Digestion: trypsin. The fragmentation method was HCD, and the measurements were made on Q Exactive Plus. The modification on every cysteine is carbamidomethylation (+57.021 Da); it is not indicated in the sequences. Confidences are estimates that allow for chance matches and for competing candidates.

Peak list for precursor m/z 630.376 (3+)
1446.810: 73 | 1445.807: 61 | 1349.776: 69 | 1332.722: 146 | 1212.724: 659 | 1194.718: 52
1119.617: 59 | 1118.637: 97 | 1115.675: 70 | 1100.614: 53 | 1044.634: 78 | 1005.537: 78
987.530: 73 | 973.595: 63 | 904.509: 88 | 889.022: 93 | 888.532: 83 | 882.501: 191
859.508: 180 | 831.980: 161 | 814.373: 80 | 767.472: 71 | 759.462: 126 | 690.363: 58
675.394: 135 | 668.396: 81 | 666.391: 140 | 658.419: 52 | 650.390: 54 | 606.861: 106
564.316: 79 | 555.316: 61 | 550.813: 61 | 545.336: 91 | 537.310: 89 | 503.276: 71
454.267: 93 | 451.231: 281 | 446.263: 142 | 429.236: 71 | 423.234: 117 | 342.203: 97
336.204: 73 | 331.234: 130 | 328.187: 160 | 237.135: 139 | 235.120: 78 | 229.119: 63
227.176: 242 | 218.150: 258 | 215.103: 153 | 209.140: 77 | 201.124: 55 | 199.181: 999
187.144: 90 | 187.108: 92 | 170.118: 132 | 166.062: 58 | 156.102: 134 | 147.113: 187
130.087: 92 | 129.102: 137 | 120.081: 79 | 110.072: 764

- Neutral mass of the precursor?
  Applying (m/z − 1.00728) × 3 yields 1888.106 Da.

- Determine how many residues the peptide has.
  17 residues.

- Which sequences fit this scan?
  LLDVVHPAAK(+86.04)TLVDIAK 0.90

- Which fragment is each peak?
  m/z 110.072: immonium H
m/z 129.102: y1-H2O
m/z 130.087: y1-NH3
m/z 147.113: y1
m/z 187.108: int. DV-CO
m/z 199.181: a2
m/z 201.124: y2-NH3
m/z 209.140: int. VH-CO
m/z 215.103: int. DV
m/z 218.150: y2
m/z 227.176: b2
m/z 229.119: int. LD
m/z 235.120: int. HP
m/z 237.135: int. VH
m/z 328.187: int. LDV
m/z 331.234: y3
m/z 336.204: int. VVH
m/z 342.203: b3
m/z 429.236: y4-NH3
m/z 446.263: y4
m/z 451.231: int. DVVH
m/z 454.267: int. PAAK(+86.04)
m/z 545.336: y5
m/z 555.316: int. PAAK(+86.04)T
m/z 606.861: y11++
m/z 658.419: y6
m/z 666.391: y12-H2O++
m/z 668.396: int. PAAK(+86.04)TL
m/z 675.394: y12++
m/z 759.462: y7
m/z 831.980: y15++
m/z 973.595: y8
m/z 1044.634: y9
m/z 1115.675: y10
m/z 1194.718: y11-H2O
m/z 1212.724: y11
m/z 1349.776: y12